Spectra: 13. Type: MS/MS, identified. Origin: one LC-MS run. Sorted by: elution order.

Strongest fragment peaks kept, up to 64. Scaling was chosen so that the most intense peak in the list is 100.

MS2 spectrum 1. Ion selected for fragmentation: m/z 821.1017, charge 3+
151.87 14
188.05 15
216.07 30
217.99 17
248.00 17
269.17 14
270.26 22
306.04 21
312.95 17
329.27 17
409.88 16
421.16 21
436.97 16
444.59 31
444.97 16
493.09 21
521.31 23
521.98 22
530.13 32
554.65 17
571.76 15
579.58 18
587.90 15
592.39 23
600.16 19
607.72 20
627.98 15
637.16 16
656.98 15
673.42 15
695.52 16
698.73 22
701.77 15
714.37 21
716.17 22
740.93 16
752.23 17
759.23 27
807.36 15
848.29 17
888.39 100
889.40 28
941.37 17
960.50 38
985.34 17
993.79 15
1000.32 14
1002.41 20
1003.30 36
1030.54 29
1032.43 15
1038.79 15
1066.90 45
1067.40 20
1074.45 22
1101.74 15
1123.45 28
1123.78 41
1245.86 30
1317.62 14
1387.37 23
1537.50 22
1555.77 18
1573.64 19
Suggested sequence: SKIESAANTTAAAGSAAAPAKAATTTK (confidence 99%)
Mods: none
Chemical formula: C102H177N31O39
Share of listed intensity explained: 43%
Taxon: Cupriavidus necator
Stretches of unproven order: S1-K2, S5-T10, A12-G14, P19-K21, A23-T25, T26-K27
Marked peaks: a2 188.05, b2 216.07, y2 248.00, b3 329.27, y9(2+) 444.59, y5 521.31, y6 592.39, b14(2+) 637.16, b16(2+) 716.17, b17(2+) 752.23, y9 888.39, y9+i 889.40, b10-H2O 985.34, y23(2+) 1002.41, b10 1003.30, y11 1030.54, y24(2+) 1066.90, b11 1074.45, y12 1101.74, y25(2+) 1123.78, b18-H2O 1555.77, b18 1573.64

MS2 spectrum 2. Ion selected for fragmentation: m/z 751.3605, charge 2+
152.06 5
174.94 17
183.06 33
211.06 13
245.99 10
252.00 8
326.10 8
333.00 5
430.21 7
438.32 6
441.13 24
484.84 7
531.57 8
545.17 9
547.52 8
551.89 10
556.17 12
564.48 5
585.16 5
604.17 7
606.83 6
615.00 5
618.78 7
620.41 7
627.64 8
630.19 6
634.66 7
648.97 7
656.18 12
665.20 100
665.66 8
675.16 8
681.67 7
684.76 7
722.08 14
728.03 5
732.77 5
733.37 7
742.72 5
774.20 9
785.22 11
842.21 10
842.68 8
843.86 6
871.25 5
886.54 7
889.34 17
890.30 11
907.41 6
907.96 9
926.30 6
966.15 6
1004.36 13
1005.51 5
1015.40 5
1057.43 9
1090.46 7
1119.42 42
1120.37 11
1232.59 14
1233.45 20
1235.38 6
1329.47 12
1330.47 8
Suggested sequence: ATPLDDDTQDAIAR (confidence 99%)
Mods: none
Chemical formula: C61H100N18O26
Share of listed intensity explained: 45%
Taxon: Cupriavidus necator
Stretches of unproven order: A1-T2, T8-Q9, A11-I12
Marked peaks: y1 174.94, y2 245.99, b3-H2O 252.00, y4 430.21, y5 545.17, a6 585.16, y6-NH3 or y12-H2O(2+) 656.18, y12(2+) 665.20, y7 774.20, y8-H2O 871.25, y8 889.34, y8+i 890.30, y9 1004.36, y9+i 1005.51, y10 1119.42, y10+i 1120.37, y11 1232.59, y12 1329.47, y12+i 1330.47

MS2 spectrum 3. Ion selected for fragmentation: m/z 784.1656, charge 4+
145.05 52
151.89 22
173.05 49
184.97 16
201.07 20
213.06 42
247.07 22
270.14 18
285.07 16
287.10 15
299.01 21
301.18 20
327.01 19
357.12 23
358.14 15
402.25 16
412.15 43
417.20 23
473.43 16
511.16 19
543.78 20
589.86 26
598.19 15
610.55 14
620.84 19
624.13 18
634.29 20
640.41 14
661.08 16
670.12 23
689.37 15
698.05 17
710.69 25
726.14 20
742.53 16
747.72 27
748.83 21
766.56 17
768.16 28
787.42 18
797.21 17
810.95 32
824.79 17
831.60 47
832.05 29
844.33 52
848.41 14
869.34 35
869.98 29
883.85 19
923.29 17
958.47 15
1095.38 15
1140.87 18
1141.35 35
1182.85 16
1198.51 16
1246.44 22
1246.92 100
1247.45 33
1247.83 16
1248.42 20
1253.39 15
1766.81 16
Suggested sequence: TASGIVIPDNAAEKPDQGEVLAIGPGKKDDK (confidence 90%)
Mods: none
Chemical formula: C135H225N37O48
Share of listed intensity explained: 38%
Taxon: Cupriavidus necator
Stretches of unproven order: T1-A2, S3-V6, N10-K14, P15-V20, L21-I23, P25-K31
Marked peaks: a2 145.05, b2 173.05, b4-H2O 299.01, b5-H2O 412.15, b6-H2O 511.16, y17(3+) 589.86, b7-H2O 624.13, y7 787.42, y24(3+) 831.60, y8 844.33, y25(3+) 869.34, y17(2+) 883.85, y22(2+) 1140.87, y11 1141.35, y23(2+) 1198.51, y24(2+) 1246.92, y17 1766.81

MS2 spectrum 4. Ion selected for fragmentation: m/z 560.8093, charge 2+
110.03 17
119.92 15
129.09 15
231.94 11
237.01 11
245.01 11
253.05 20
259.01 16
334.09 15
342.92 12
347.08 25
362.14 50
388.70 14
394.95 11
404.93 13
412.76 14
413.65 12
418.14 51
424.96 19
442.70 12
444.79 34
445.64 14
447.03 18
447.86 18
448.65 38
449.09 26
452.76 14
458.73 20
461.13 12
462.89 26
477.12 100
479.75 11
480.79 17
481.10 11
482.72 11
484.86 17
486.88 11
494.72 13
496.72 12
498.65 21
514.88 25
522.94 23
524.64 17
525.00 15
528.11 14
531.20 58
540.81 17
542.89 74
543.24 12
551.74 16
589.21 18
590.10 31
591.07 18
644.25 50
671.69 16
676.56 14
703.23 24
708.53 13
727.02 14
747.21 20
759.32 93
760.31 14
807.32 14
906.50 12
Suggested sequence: (pyro)-QLHDILAATR (confidence 99%)
Mods: cyclisation to pyroglutamate on the N-terminus
Chemical formula: C49H81N15O15
Share of listed intensity explained: 44%
Taxon: Cupriavidus necator
Stretches of unproven order: Q1-L2, A8-R10
Marked peaks: immonium H 110.03, y2-NH3 259.01, a3 334.09, y3 347.08, b3 362.14, y4 418.14, y8(2+) 448.65, a4 449.09, b4 477.12, y5 531.20, precursor-H2O(2+) 551.74, b5 590.10, y6 644.25, b6 703.23, y7 759.32, y7+i 760.31

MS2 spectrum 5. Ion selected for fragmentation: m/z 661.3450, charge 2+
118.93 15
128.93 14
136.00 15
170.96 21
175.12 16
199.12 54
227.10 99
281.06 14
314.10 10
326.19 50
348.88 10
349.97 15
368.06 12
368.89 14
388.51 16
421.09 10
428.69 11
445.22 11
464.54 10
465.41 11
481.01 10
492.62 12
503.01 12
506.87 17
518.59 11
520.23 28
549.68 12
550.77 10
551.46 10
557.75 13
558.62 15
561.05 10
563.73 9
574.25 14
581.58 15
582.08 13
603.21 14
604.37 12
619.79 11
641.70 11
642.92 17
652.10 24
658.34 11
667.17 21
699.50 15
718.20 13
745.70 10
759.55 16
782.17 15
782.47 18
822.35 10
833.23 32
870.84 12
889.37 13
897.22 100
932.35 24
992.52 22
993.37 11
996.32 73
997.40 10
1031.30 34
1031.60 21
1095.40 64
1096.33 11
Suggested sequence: ILVVDDFPTM(ox)R (confidence 99%)
Mods: oxidation on M10
Chemical formula: C59H96N14O18S
Share of listed intensity explained: 42%
Taxon: Cupriavidus necator
Stretches of unproven order: P8-M10
Marked peaks: y1 175.12, a2 199.12, b2 227.10, b3 326.19, y4 520.23, y5 667.17, y6 782.17, y7 897.22, y8 996.32, y8+i 997.40, y9 1095.40, y9+i 1096.33

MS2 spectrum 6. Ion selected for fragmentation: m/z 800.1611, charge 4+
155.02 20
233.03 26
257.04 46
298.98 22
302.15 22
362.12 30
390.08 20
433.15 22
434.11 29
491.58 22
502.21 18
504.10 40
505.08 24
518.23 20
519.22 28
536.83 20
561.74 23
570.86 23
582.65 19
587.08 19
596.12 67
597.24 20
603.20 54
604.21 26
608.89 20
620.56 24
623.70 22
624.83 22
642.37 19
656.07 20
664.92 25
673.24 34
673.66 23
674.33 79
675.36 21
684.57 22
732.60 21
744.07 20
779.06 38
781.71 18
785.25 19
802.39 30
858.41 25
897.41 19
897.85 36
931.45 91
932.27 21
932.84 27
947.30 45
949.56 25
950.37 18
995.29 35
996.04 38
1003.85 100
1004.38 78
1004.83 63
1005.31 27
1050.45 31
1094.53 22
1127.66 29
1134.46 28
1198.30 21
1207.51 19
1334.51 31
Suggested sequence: ANALLAHEETVGKPGFTGVNPYEQAVAAGASK (confidence 99%)
Mods: none
Chemical formula: C141H221N39O46
Share of listed intensity explained: 45%
Stretches of unproven order: A1-A3, L4-T10, V11-G12, P14-F16, T17-G18, G29-K32
Marked peaks: b3 257.04, y7(2+) 302.15, y4 362.12, y5 433.15, y6 504.10, y7 603.20, y7+i 604.21, y20(3+) 664.92, b7-H2O 673.24, y8 674.33, y8+i 675.36, y16(2+) 781.71, y9 802.39, b18(2+) 897.85, y10 931.45, y10+i 932.27, y19(2+) 932.84, b19(2+) 947.30, b20(2+) 1003.85, b10 1050.45, y11 1094.53, b22(2+) 1134.46, b13 1334.51

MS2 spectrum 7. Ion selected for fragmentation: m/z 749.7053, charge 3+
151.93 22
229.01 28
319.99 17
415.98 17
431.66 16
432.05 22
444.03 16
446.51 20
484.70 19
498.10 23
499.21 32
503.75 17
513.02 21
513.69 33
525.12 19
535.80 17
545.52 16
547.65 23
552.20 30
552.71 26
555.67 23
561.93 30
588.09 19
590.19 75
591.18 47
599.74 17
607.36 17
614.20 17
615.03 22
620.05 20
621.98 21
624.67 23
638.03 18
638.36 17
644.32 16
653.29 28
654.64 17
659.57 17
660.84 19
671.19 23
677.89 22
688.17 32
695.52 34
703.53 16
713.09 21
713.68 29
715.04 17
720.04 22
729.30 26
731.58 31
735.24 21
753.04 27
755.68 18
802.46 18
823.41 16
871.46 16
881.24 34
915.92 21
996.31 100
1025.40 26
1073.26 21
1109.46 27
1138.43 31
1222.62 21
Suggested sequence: SKNNGIDPQALIDQYGADTAR (confidence 90%)
Mods: none
Chemical formula: C94H151N29O35
Share of listed intensity explained: 32%
Taxon: Cupriavidus necator
Stretches of unproven order: S1-I6, P8-A10, Q14-Y15, G16-R21
Marked peaks: y2-NH3 229.01, b4 or y4-H2O 444.03, b10(2+) 513.69, y10(2+) 555.67, y6 590.19, b6 614.20, y12-H2O(2+) 638.36, b7 729.30, y7-H2O 735.24, y8 881.24, y9 996.31, b10 1025.40, y10 1109.46, b11 1138.43, y11 1222.62

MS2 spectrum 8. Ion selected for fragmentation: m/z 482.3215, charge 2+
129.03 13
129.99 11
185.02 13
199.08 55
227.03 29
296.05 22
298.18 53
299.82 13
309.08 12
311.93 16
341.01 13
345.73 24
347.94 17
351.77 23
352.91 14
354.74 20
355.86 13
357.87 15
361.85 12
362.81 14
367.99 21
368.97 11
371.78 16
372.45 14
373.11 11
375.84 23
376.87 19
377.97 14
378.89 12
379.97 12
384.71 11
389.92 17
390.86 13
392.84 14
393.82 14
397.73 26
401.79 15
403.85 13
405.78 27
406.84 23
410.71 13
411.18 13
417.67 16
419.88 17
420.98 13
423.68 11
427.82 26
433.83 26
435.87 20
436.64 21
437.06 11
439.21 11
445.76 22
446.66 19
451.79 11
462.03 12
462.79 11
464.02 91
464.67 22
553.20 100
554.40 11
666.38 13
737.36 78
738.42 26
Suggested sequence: LIALPALPR (confidence 90%)
Mods: none
Chemical formula: C46H82N12O10
Share of listed intensity explained: 28%
Stretches of unproven order: P5-R9
Marked peaks: a2 199.08, b2 227.03, b3 298.18, b4 411.18, y5 553.20, y5+i 554.40, y6 666.38, y7 737.36, y7+i 738.42

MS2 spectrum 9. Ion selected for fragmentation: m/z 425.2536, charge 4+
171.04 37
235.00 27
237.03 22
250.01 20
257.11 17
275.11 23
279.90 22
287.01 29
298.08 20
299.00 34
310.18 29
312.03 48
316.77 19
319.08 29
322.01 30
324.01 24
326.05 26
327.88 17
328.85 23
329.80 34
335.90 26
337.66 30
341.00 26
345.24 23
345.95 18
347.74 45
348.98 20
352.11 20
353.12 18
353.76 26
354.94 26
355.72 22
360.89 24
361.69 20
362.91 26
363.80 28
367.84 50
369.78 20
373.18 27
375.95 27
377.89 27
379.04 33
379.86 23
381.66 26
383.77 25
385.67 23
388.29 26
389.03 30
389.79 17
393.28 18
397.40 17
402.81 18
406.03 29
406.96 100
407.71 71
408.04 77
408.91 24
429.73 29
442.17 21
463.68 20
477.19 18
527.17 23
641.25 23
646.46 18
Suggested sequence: RGIDKAVAAAVEELKK (confidence 98%)
Mods: none
Chemical formula: C74H132N22O23
Share of listed intensity explained: 5%
Taxon: Cupriavidus necator
Stretches of unproven order: R1-A6, V7-V11
Marked peaks: y2 275.11, y3 388.29, b6 641.25, y5 646.46

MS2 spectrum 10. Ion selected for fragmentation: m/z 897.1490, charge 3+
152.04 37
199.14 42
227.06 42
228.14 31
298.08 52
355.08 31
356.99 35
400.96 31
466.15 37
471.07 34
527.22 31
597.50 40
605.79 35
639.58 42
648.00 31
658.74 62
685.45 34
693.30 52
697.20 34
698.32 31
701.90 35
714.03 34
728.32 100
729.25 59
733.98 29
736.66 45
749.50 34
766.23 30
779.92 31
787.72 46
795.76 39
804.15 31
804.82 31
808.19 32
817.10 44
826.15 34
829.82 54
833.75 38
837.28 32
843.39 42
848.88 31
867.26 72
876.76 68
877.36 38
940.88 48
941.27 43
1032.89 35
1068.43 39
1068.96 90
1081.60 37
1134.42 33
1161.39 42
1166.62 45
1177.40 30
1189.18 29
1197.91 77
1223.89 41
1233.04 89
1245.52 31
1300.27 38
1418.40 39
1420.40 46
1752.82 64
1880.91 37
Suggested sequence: LLAADAAAIGAPHVIEYGIDGPGAATVR (confidence 90%)
Mods: none
Chemical formula: C120H193N33O37
Share of listed intensity explained: 28%
Taxon: Cupriavidus necator
Stretches of unproven order: D5-A6, G10-A11, P12-I15, E16-I19, G21-R28
Marked peaks: a2 199.14, b2 227.06, b3 298.08, b5-H2O 466.15, b15(2+) 693.30, b8 697.20, y8 728.32, y8+i 729.25, y9 843.39, b18(2+) or b10 867.26, y17(2+) 876.76, y19(2+) 940.88, y21(2+) 1032.89, y22(2+) 1068.43, y24(2+) 1161.39

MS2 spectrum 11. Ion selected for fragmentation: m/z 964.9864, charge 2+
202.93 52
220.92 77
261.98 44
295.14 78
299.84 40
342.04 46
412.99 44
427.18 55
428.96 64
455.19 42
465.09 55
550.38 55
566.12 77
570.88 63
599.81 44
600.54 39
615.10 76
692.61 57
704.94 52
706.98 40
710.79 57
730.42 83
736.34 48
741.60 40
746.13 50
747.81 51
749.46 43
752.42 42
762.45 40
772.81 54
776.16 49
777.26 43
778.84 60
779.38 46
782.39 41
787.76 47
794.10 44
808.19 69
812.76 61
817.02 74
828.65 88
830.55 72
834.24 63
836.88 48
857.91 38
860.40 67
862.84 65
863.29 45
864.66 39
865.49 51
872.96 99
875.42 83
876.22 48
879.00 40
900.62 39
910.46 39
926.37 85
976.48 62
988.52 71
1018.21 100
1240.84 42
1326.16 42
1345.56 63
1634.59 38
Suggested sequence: M(ox)FSTTEDLLPVISFNAK (confidence 90%)
Mods: oxidation on M1
Chemical formula: C87H137N19O28S
Share of listed intensity explained: 13%
Taxon: Cupriavidus necator
Stretches of unproven order: M1-F2, S3-T5, E6-L8, P10-K17
Marked peaks: b2 295.14, b4-H2O 465.09, y5 or b5-H2O 566.12, y8 875.42, y9 988.52, y12 1345.56, y15 1634.59

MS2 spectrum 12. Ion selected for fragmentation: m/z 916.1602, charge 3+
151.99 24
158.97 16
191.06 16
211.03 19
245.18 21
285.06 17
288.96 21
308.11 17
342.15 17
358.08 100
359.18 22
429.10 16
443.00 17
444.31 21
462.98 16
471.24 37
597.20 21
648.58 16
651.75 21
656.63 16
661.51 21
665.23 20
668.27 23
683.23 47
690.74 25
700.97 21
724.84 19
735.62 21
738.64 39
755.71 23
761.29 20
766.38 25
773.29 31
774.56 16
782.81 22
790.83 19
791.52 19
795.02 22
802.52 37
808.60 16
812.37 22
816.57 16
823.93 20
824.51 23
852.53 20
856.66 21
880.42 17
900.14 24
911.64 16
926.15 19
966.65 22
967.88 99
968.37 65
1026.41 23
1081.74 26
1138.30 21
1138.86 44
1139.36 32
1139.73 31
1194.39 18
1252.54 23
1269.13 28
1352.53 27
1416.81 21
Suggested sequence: LPFIPEDPRIVDSTGALELPEVPNK (confidence 90%)
Mods: none
Chemical formula: C125H200N30O39
Share of listed intensity explained: 30%
Taxon: Cupriavidus necator
Stretches of unproven order: L1-P2, F3-I4, P5-D7, P8-V11, D12-T14, G15-L17, E18-L19, P20-K25
Marked peaks: b2 211.03, y6(2+) 342.15, y3 or b3 358.08, b4 471.24, y6-H2O 665.23, y6 683.23, y14(2+) 735.62, b14(2+) 790.83, b7 812.37, b17(2+) 911.64, y18(2+) 967.88, y21(2+) 1138.86, y23(2+) 1269.13

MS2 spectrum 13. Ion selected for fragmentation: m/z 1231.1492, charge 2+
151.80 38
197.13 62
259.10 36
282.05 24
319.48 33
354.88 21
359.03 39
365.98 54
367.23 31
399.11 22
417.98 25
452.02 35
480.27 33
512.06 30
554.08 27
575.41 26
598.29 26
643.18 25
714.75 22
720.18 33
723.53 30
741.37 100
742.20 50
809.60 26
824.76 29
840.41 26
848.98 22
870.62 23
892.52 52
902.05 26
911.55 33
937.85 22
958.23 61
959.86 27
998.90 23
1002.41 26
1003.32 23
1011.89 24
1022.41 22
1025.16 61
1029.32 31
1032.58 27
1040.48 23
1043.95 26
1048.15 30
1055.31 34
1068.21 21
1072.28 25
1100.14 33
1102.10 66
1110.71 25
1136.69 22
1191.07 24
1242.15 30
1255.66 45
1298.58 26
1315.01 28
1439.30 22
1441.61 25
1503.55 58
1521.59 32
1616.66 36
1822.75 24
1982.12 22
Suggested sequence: SDYLPVIGITM(ox)GDATGIGPEVIVK (confidence 90%)
Mods: oxidation on M11
Chemical formula: C110H181N25O36S
Share of listed intensity explained: 23%
Taxon: Cupriavidus necator
Stretches of unproven order: S1-Y3, L4-G8, T10-M11, G12-T15, G16-I17, G18-V21, I22-K24
Marked peaks: y3 359.03, b3 365.98, y7 741.37, y7+i 742.20, y9 911.55, b9 958.23, y13 1255.66, y15 1503.55, y16 1616.66

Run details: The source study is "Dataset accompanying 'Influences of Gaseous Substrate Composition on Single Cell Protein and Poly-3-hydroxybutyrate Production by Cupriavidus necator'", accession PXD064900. The biological material was derived from Cupriavidus necator H16. Recorded for this sample: strain: H16 (ATCC 17699); material: cell pellet; medium: defined minimal medium DSM 55 modified. Digest: trypsin. Instrument: Orbitrap Fusion Lumos. Expect fragment mass errors of up to 0.5 m/z.